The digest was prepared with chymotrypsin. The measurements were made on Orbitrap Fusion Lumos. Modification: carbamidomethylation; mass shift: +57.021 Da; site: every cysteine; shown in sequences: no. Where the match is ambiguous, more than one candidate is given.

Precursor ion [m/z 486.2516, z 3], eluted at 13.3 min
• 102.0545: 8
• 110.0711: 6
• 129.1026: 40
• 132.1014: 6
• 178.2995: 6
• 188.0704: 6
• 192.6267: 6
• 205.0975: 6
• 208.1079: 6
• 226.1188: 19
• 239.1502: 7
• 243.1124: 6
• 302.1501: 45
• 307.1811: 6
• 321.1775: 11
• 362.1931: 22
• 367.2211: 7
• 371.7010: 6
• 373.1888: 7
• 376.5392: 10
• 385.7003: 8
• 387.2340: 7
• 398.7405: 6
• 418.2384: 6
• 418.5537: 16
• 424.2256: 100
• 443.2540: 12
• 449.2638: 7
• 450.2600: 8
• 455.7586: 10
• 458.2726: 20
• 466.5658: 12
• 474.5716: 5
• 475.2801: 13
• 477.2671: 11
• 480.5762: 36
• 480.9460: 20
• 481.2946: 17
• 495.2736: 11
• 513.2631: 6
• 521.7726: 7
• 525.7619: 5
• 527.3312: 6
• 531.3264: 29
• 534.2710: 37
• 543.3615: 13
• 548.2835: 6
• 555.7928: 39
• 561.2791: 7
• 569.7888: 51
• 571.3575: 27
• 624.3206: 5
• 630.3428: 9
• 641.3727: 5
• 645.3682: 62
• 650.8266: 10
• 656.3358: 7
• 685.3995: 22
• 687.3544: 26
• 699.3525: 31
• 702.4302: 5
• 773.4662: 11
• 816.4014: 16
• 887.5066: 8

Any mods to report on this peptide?
Negative.

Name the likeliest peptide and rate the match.
RARQEEGTRAPW, probability 0.99

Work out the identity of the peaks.
102.0545  immonium E
192.6267  b(3)(2+)
205.0975  y(1)
302.1501  y(2)
321.1775  b(5)(2+)
367.2211  b(3)-NH3
373.1888  y(3)
385.7003  b(6)(2+)
480.5762  p-NH3(3+)
495.2736  b(4)-NH3
534.2710  b(9)-NH3(2+)
569.7888  b(10)-NH3(2+)
624.3206  b(5)-NH3
630.3428  y(5)
650.8266  y(11)(2+)
687.3544  y(6)
816.4014  y(7)

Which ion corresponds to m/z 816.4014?
Identity of m/z 816.4014: y(7) - the last 7 residues (EGTRAPW), charge 1+.

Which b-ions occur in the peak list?
b3, b5 and b6.